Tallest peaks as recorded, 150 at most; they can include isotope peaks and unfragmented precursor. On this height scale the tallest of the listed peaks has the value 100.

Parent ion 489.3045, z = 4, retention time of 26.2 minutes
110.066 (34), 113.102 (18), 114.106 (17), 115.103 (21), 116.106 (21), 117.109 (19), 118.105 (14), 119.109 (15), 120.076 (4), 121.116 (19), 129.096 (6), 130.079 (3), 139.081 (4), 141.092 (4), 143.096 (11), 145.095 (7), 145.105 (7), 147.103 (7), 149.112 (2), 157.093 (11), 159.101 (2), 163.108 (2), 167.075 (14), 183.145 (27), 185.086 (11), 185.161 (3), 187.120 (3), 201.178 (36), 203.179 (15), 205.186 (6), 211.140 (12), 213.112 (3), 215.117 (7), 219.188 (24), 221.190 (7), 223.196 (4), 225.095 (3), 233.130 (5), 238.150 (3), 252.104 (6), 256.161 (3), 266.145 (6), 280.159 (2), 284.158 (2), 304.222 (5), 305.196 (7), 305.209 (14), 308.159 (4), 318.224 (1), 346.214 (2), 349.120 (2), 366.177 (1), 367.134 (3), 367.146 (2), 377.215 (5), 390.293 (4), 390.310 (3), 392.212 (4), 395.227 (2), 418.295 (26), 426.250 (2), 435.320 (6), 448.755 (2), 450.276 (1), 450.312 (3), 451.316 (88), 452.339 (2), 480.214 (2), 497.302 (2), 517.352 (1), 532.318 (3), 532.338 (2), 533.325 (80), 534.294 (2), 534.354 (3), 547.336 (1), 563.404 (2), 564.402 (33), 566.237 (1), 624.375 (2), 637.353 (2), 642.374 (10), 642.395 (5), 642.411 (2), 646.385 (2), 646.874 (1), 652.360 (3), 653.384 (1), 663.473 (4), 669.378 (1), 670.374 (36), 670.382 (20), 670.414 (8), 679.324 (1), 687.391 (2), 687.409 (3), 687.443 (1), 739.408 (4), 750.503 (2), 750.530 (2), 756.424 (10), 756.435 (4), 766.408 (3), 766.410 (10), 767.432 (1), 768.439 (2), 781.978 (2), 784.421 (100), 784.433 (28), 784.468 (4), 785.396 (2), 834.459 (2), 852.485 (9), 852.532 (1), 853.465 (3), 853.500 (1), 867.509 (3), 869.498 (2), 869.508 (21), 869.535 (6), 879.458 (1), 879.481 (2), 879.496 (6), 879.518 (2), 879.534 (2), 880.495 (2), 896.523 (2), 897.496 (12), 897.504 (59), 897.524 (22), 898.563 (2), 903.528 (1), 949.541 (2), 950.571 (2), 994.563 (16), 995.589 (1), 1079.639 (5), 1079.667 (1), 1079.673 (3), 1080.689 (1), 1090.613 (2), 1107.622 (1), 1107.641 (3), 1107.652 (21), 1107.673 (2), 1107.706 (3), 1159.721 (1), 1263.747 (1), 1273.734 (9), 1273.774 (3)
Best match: [iTRAQ8plex]-IDHNLPLPSVLK[iTRAQ8plex] (very strong)
Modifications: an iTRAQ 8-plex tag on the N-terminus and an iTRAQ 8-plex tag on K12; Molecular formula: C76[13C]14H152N22[15N]2O23; Mass error: +0.8 ppm; Intensity explained: 50%; Cleavages seen: 11 of 11; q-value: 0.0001
Ion assignments:
451.316	y(1) +K[iTRAQ8plex]
564.402	y(2) +L
663.473	y(3) +V
750.503	y(4) +S
418.295	b(1) +[iTRAQ8plex]-I
533.325	b(2) +D
670.382	b(3) +H
784.421	b(4) +N
897.504	b(5) +L
994.563	b(6) +P
1107.652	b(7) +L
652.360	b(3)-H2O
766.410	b(4)-H2O
879.496	b(5)-H2O
1090.613	b(7)-NH3
1273.734	b(9)-H2O
637.353	b(9)-H2O++
687.391	b(10)-NH3++
642.395	a(3)
756.435	a(4)
367.134	int. DHN
395.227	int. PLPS
113.102	reporter
114.106	reporter
115.103	reporter
116.106	reporter
117.109	reporter
118.105	reporter
119.109	reporter
121.116	reporter
880.495	b(5)-H2O isotope

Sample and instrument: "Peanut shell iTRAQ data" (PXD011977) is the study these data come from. Species sampled: Arachis hypogaea. Experimental condition: run type: fraction series; material: shell; extract: high-pH reversed-phase peptide fraction; itraq channels: mixed treatment conditions. Digestion: trypsin. Measurements were performed with TripleTOF 5600 as the instrument.